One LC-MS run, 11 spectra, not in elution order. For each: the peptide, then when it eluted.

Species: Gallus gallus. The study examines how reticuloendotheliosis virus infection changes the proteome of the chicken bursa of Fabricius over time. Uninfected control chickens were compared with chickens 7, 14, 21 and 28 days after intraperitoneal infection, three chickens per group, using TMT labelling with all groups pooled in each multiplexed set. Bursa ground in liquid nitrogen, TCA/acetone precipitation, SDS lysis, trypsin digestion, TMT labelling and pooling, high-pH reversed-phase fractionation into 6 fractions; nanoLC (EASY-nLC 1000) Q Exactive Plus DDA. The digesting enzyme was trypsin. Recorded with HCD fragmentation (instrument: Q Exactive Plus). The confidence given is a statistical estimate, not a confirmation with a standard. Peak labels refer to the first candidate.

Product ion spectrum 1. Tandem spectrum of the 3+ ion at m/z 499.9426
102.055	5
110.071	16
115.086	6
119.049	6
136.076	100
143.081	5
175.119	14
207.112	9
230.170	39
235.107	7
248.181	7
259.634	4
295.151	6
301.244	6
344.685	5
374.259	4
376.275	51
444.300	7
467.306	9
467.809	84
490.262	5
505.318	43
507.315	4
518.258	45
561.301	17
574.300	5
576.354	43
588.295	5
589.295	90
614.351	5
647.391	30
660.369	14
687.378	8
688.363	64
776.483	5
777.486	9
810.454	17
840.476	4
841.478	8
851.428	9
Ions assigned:
| m/z | ion |
|---|---|
| 102.06 | imm E |
| 115.09 | internal-AA-CO |
| 136.08 | imm Y |
| 143.08 | internal-AA |
| 207.11 | internal-YA-CO |
| 230.17 | cleaved tag |
| 235.11 | internal-YA |
| 376.28 | y1 |
| 490.26 | a3 |
| 505.32 | y2 |
| 518.26 | b3 |
| 561.30 | a4 |
| 576.35 | y3 |
| 589.30 | b4 |
| 647.39 | y4 |
| 660.37 | a5 |
| 688.36 | b5 |
| 810.45 | y5 |
| 851.43 | b6 |
Plausible peptides:
  [TMT6plex]-CGQAVYAAEK[TMT6plex] (prob. 0.99)
tR = 18.8 min

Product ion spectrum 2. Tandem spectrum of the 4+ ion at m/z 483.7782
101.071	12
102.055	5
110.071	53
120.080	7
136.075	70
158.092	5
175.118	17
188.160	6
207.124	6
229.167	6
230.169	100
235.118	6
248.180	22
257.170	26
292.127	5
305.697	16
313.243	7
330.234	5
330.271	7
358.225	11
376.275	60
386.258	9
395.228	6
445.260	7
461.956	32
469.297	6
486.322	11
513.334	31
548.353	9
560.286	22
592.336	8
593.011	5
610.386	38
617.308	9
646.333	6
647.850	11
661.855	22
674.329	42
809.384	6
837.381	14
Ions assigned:
| m/z | ion |
|---|---|
| 101.07 | imm Q |
| 110.07 | imm H |
| 136.08 | imm Y |
| 207.12 | internal-PH-CO |
| 230.17 | cleaved tag |
| 235.12 | internal-PH |
| 257.17 | y2++ |
| 292.13 | internal-YQ |
| 305.70 | y3++ |
| 330.23 | a1 |
| 358.23 | b1 |
| 376.28 | y1 |
| 445.26 | b2 |
| 486.32 | internal-QK[TMT6plex] |
| 513.33 | y2 |
| 548.35 | y5++ |
| 560.29 | b3 |
| 610.39 | y3 |
| 617.31 | b4 |
| 646.33 | a5 |
| 661.86 | b8++ |
| 674.33 | b5 |
Plausible peptides:
  [TMT6plex]-QSN[Deamidated]GGYQK[TMT6plex]PHK[TMT6plex] (prob. 0.99)
tR = 10.6 min

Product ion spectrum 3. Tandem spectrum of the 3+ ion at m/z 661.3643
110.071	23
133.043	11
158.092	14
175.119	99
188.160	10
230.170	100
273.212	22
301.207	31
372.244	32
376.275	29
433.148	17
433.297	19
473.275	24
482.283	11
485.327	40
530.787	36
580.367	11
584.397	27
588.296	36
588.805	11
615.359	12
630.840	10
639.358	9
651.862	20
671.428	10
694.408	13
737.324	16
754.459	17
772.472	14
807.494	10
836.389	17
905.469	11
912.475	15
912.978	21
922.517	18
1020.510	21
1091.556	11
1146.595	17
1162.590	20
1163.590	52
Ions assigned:
| m/z | ion |
|---|---|
| 230.17 | cleaved tag |
| 376.28 | y1 |
| 433.30 | y2 |
| 473.28 | b4++ |
| 530.79 | b5++ |
| 580.37 | y3 |
| 588.30 | b6++ |
| 694.41 | y4 |
| 807.49 | y5 |
| 922.52 | y6 |
| 1020.51 | y7-NH3 |
Plausible peptides:
  [TMT6plex]-EK[TMT6plex]NDN[Deamidated]DINFGK[TMT6plex] (prob. 0.95)
tR = 17.8 min

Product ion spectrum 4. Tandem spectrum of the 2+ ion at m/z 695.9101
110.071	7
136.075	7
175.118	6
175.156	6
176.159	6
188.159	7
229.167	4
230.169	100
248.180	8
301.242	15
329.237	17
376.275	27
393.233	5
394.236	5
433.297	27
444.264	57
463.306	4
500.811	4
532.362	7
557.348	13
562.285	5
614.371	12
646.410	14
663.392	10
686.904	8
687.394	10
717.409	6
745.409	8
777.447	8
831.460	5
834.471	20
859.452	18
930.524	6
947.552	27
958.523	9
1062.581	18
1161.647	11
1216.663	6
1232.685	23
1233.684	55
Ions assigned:
| m/z | ion |
|---|---|
| 230.17 | cleaved tag |
| 301.24 | a1 |
| 329.24 | b1 |
| 376.28 | y1 |
| 433.30 | y2 |
| 444.26 | b2 |
| 532.36 | y3 |
| 557.35 | b3 |
| 614.37 | b4 |
| 646.41 | y4 |
| 686.90 | precursor-H2O++ |
| 687.39 | precursor-NH3++ |
| 745.41 | b5 |
| 777.45 | y5 |
| 831.46 | a6 |
| 834.47 | y6 |
| 859.45 | b6 |
| 930.52 | y7-NH3 |
| 947.55 | y7 |
| 958.52 | b7 |
| 1062.58 | y8 |
Plausible peptides:
  [TMT6plex]-VN[Deamidated]LGMNVGK[TMT6plex] (prob. 0.99)
tR = 22.6 min

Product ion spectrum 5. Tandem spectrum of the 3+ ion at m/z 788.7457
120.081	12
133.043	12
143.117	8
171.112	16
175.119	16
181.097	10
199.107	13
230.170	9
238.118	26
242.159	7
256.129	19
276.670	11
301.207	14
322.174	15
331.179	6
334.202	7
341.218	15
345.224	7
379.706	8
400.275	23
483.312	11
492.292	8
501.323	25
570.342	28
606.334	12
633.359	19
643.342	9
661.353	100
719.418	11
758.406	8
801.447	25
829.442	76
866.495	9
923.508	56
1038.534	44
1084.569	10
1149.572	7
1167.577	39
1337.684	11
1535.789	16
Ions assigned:
| m/z | ion |
|---|---|
| 120.08 | imm F |
| 133.04 | imm C(cam) |
| 143.12 | internal-GI-CO |
| 171.11 | internal-GI |
| 175.12 | y1 |
| 181.10 | internal-PT-H2O |
| 199.11 | internal-PT |
| 230.17 | cleaved tag |
| 238.12 | internal-PTG-H2O |
| 256.13 | internal-PTG |
| 301.21 | b1 |
| 345.22 | y3 |
| 400.28 | b2 |
| 483.31 | b3-H2O |
| 492.29 | y4 |
| 501.32 | b3 |
| 606.33 | y5 |
| 633.36 | a4 |
| 643.34 | b4-H2O |
| 661.35 | b4 |
| 719.42 | y6 |
| 758.41 | b5 |
| 801.45 | a6 |
| 829.44 | b6 |
| 866.50 | y7 |
| 923.51 | y8 |
| 1038.53 | y9 |
| 1084.57 | b9 |
| 1149.57 | y10-H2O |
| 1167.58 | y10 |
| 1337.68 | y12 |
| 1535.79 | y14 |
Plausible peptides:
  [TMT6plex]-AVTC[Carbamidomethyl]PAPTGIEN[Deamidated]GFLNFAVR (prob. 0.99)
tR = 31.8 min

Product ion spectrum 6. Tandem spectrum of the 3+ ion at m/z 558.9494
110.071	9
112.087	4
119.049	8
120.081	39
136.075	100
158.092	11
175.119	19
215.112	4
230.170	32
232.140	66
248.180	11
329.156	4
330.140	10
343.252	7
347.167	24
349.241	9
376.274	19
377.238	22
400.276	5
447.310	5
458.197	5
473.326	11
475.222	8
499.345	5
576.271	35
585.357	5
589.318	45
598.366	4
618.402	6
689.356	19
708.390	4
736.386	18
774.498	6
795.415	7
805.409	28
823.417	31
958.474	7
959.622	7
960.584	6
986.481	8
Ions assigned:
| m/z | ion |
|---|---|
| 112.09 | imm R-NH3 |
| 120.08 | imm F |
| 136.08 | imm Y |
| 158.09 | y1-NH3 |
| 175.12 | y1 |
| 215.11 | y2-NH3 |
| 230.17 | cleaved tag |
| 232.14 | y2 |
| 329.16 | y3-H2O |
| 330.14 | y3-NH3 |
| 347.17 | y3 |
| 349.24 | a1 |
| 377.24 | b1 |
| 458.20 | y4-NH3 |
| 475.22 | y4 |
| 576.27 | y5 |
| 589.32 | b3 |
| 689.36 | y6 |
| 708.39 | a4 |
| 736.39 | b4 |
| 805.41 | b5-H2O |
| 823.42 | b5 |
| 986.48 | b6 |
Plausible peptides:
  [TMT6plex]-FPDFSYITQN[Deamidated]GR (prob. 0.99)
tR = 29.4 min

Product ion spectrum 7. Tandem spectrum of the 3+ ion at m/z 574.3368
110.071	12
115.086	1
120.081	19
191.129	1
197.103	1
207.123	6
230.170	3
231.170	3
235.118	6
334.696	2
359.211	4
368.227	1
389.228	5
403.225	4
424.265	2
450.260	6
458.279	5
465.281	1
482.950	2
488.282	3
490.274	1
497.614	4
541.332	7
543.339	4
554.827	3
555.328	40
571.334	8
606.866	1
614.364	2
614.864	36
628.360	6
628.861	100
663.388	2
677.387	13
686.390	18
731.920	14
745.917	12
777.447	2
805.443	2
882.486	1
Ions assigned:
| m/z | ion |
|---|---|
| 110.07 | imm H |
| 120.08 | imm F |
| 207.12 | internal-PH-CO |
| 230.17 | cleaved tag |
| 231.17 | y2 |
| 235.12 | internal-PH |
| 359.21 | b1 |
| 368.23 | y3 |
| 424.27 | internal-GRPL |
| 450.26 | b6++ |
| 458.28 | b2 |
| 465.28 | y4 |
| 490.27 | b7-NH3++ |
| 555.33 | b8++ |
| 628.86 | b9++ |
| 677.39 | b10++ |
| 686.39 | b4 |
| 745.92 | b11++ |
| 882.49 | b6-NH3 |
Plausible peptides:
  [TMT6plex]-EVLDGRPLFPHVL (prob. 0.99)
tR = 28.9 min

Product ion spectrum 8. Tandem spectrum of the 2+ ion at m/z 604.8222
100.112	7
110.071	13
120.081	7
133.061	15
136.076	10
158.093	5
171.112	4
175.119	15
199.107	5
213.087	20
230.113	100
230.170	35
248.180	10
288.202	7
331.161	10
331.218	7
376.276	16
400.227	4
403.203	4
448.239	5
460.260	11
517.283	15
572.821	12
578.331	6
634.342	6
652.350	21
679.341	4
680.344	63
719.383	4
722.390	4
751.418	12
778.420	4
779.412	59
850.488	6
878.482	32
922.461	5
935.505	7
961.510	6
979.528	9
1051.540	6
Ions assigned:
| m/z | ion |
|---|---|
| 133.06 | y1 |
| 136.08 | imm Y |
| 171.11 | internal-TP-CO |
| 199.11 | internal-TP |
| 213.09 | y2-NH3 |
| 230.11 | y2 |
| 230.17 | cleaved tag |
| 331.16 | y3 |
| 331.22 | b1 |
| 460.26 | b2 |
| 517.28 | b3 |
| 652.35 | a4 |
| 680.34 | b4 |
| 751.42 | a5 |
| 779.41 | b5 |
| 850.49 | a6 |
| 878.48 | b6 |
| 961.51 | b7-H2O |
| 979.53 | b7 |
Plausible peptides:
  [TMT6plex]-TEGYVVTPN (prob. 0.99)
tR = 18.4 min

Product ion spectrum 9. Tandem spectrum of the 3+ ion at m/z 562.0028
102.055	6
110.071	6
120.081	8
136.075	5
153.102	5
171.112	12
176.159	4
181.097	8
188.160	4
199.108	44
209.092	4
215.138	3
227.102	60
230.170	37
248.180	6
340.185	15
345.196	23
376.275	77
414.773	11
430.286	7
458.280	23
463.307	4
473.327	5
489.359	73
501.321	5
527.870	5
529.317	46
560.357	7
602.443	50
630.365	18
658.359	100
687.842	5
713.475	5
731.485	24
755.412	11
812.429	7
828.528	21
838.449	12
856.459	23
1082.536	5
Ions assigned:
| m/z | ion |
|---|---|
| 102.06 | imm E |
| 171.11 | internal-PT-CO |
| 181.10 | internal-PT-H2O |
| 199.11 | internal-PT |
| 209.09 | internal-EP-H2O |
| 227.10 | internal-EP |
| 230.17 | cleaved tag |
| 340.19 | internal-PEI |
| 345.20 | b1 |
| 376.28 | y1 |
| 414.77 | y5++ |
| 430.29 | a2 |
| 458.28 | b2 |
| 489.36 | y2 |
| 501.32 | a3 |
| 529.32 | b3 |
| 602.44 | y3 |
| 630.37 | a4 |
| 658.36 | b4 |
| 713.48 | y4-H2O |
| 731.49 | y4 |
| 755.41 | b5 |
| 838.45 | b6-H2O |
| 856.46 | b6 |
Plausible peptides:
  [TMT6plex]-DLAEPTPEILK[TMT6plex] (prob. 0.99)
tR = 26.8 min

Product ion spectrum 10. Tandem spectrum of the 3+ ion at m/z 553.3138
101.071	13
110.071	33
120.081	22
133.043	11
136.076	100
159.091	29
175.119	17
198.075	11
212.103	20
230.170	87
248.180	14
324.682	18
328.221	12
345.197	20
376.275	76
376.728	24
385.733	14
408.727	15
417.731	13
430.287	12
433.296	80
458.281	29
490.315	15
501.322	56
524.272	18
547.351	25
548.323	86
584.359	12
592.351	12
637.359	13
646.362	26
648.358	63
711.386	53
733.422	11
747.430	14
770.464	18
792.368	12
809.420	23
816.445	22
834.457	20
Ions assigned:
| m/z | ion |
|---|---|
| 136.08 | imm Y |
| 230.17 | cleaved tag |
| 376.28 | y1 |
| 433.30 | y2 |
| 501.32 | b3 |
| 548.32 | y3 |
| 584.36 | b4-CH4SO |
| 648.36 | b4 |
| 711.39 | y4 |
| 747.43 | b5 |
| 770.46 | b6-CH4SO |
| 816.45 | b6-H2O |
| 834.46 | b6 |
Plausible peptides:
  [TMT6plex]-TLGM[Oxidation]VSIYN[Deamidated]GK[TMT6plex] (prob. 0.99)
tR = 23.5 min

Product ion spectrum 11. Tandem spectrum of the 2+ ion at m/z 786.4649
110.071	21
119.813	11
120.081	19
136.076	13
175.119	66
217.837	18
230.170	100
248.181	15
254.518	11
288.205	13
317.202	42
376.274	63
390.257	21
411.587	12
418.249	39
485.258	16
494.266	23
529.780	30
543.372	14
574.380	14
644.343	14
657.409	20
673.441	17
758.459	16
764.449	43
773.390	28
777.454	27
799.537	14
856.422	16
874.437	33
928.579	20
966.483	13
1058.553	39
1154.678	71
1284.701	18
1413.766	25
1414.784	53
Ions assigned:
| m/z | ion |
|---|---|
| 175.12 | y1 |
| 230.17 | cleaved tag |
| 288.21 | y2 |
| 317.20 | b1 |
| 390.26 | a2 |
| 418.25 | b2 |
| 644.34 | b4 |
| 773.39 | b5 |
| 777.45 | precursor-H2O++ |
| 799.54 | y7 |
| 856.42 | b6-H2O |
| 874.44 | b6 |
| 928.58 | y8 |
| 1058.55 | b8 |
| 1154.68 | y10 |
Plausible peptides:
  [TMT6plex]-STPEETLALLIR (prob. 0.99)
tR = 32.5 min